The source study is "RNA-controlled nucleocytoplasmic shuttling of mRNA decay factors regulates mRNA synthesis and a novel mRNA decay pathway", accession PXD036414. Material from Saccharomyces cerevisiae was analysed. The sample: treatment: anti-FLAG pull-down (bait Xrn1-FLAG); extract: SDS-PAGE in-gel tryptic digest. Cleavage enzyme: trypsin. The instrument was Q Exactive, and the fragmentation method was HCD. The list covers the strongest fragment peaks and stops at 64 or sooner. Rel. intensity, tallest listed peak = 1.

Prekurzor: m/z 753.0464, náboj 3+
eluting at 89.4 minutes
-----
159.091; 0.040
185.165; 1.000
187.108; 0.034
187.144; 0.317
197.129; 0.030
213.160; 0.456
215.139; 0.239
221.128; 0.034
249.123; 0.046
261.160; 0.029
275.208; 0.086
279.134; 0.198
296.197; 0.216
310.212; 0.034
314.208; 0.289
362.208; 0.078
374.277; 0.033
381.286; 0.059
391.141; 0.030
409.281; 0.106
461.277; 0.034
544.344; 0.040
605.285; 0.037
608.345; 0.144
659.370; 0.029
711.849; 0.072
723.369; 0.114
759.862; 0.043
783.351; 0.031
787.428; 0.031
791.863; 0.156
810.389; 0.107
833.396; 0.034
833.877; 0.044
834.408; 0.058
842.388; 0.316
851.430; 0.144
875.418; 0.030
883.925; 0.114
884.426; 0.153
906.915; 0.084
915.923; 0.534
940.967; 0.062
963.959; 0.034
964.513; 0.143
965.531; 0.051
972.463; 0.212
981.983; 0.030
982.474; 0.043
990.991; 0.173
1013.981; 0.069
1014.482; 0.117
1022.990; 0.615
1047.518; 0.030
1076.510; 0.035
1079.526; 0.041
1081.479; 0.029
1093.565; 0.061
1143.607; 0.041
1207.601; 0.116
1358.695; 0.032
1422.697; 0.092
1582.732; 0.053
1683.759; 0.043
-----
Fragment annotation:
| m/z | ion |
|---|---|
| 275.21 | y2 |
| 374.28 | y3 |
| 261.16 | y4 2+ |
| 608.35 | y5 |
| 723.37 | y6 |
| 851.43 | y7 |
| 964.51 | y8 |
| 1093.57 | y9 |
| 1207.60 | y10 |
| 1422.70 | y12 |
| 711.85 | y12 2+ |
| 1582.73 | y13 |
| 791.86 | y13 2+ |
| 1683.76 | y14 |
| 842.39 | y14 2+ |
| 915.92 | y15 2+ |
| 972.46 | y16 2+ |
| 1022.99 | y17 2+ |
| 1079.53 | y18 2+ |
| 213.16 | b2 |
| 314.21 | b3 |
| 544.34 | y5-CH4SO |
| 659.37 | y6-CH4SO |
| 787.43 | y7-CH4SO |
| 834.41 | y7-NH3 |
| 1143.61 | y10-CH4SO |
| 1358.70 | y12-CH4SO |
| 759.86 | y13-CH4SO 2+ |
| 783.35 | y13-NH3 2+ |
| 810.39 | y14-CH4SO 2+ |
| 833.88 | y14-NH3 2+ |
| 883.93 | y15-CH4SO 2+ |
| 906.92 | y15-H2O 2+ |
| 963.96 | y16-NH3 2+ |
| 990.99 | y17-CH4SO 2+ |
| 1013.98 | y17-H2O 2+ |
| 1014.48 | y17-NH3 2+ |
| 296.20 | b3-H2O |
| 409.28 | b4-H2O |
| 185.17 | a2 |
| 187.14 | int. IT-CO |
| 197.13 | int. IT-H2O |
| 215.14 | int. IT |
| 221.13 | int. FT-CO |
| 249.12 | int. FT |
| 362.21 | int. TLF |
| 884.43 | y15-CH4SO 2+ M+1 |
Peptide matches:
1. VITLFTC[+57.0215]SQNELQDSM[+15.9949]VKK [0.99]
Modified residues: carbamidomethylation on C7 and oxidation on M16 | Formula: C96H161N25O33S2 | Monoisotopic mass: 2256.1130 Da | Mass error: +1.9 ppm | Backbone bonds with an ion: 16 of 18 | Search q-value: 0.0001 | From protein: Enhancer of mRNA-decapping protein 3 (EDC3, P39998) | Residues: 370-388 | Stretches of unproven order: S8-Q9